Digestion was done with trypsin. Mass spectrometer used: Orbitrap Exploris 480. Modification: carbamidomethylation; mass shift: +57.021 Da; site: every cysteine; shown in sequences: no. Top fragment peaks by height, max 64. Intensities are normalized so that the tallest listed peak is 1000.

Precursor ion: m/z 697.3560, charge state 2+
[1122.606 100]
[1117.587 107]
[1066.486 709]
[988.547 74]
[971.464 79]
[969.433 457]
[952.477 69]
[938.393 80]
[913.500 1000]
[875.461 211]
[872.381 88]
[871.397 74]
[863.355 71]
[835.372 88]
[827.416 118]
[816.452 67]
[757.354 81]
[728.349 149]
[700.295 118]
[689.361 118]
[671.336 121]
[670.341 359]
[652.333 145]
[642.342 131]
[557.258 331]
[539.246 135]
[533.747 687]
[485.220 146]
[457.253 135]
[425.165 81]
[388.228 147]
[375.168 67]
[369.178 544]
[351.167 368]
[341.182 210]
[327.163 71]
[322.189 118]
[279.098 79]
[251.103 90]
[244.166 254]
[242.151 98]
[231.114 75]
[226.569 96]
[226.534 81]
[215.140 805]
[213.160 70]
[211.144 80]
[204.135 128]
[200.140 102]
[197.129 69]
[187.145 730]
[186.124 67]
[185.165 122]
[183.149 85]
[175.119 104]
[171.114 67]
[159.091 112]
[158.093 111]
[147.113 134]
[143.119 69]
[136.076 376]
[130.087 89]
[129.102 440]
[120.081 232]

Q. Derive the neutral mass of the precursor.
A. 1392.697 Da, obtained as 2 × (m/z − 1.00728).

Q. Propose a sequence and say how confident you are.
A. TLLPPDDQFYGK
Est. probability: 99%

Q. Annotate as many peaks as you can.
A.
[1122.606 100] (n/a)
[1117.587 107] (n/a)
[1066.486 709] (y(9))
[988.547 74] (n/a)
[971.464 79] (n/a)
[969.433 457] (y(8))
[952.477 69] (n/a)
[938.393 80] (n/a)
[913.500 1000] (n/a)
[875.461 211] (n/a)
[872.381 88] (y(7))
[871.397 74] (n/a)
[863.355 71] (n/a)
[835.372 88] (n/a)
[827.416 118] (n/a)
[816.452 67] (n/a)
[757.354 81] (y(6))
[728.349 149] (n/a)
[700.295 118] (internal PPDDQF)
[689.361 118] (n/a)
[671.336 121] (n/a)
[670.341 359] (n/a)
[652.333 145] (n/a)
[642.342 131] (n/a)
[557.258 331] (n/a)
[539.246 135] (n/a)
[533.747 687] (y(9)²⁺)
[485.220 146] (y(8)²⁺)
[457.253 135] (n/a)
[425.165 81] (internal PPDD)
[388.228 147] (n/a)
[375.168 67] (n/a)
[369.178 544] (n/a)
[351.167 368] (n/a)
[341.182 210] (n/a)
[327.163 71] (n/a)
[322.189 118] (n/a)
[279.098 79] (n/a)
[251.103 90] (n/a)
[244.166 254] (n/a)
[242.151 98] (n/a)
[231.114 75] (n/a)
[226.569 96] (n/a)
[226.534 81] (n/a)
[215.140 805] (b(2))
[213.160 70] (n/a)
[211.144 80] (n/a)
[204.135 128] (y(2))
[200.140 102] (n/a)
[197.129 69] (b(2)-H2O)
[187.145 730] (a(2))
[186.124 67] (y(2)-H2O)
[185.165 122] (n/a)
[183.149 85] (n/a)
[175.119 104] (n/a)
[171.114 67] (n/a)
[159.091 112] (n/a)
[158.093 111] (n/a)
[147.113 134] (y(1))
[143.119 69] (n/a)
[136.076 376] (imm(Y))
[130.087 89] (y(1)-NH3)
[129.102 440] (y(1)-H2O)
[120.081 232] (imm(F))

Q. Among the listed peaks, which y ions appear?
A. y1, y2, y6, y7, y8 and y9.

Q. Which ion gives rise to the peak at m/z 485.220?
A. The peak at m/z 485.220 comes from y(8)²⁺, that is, the last 8 residues (PDDQFYGK), charge 2+.

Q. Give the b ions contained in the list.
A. b2.

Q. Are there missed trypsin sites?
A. The peptide contains none.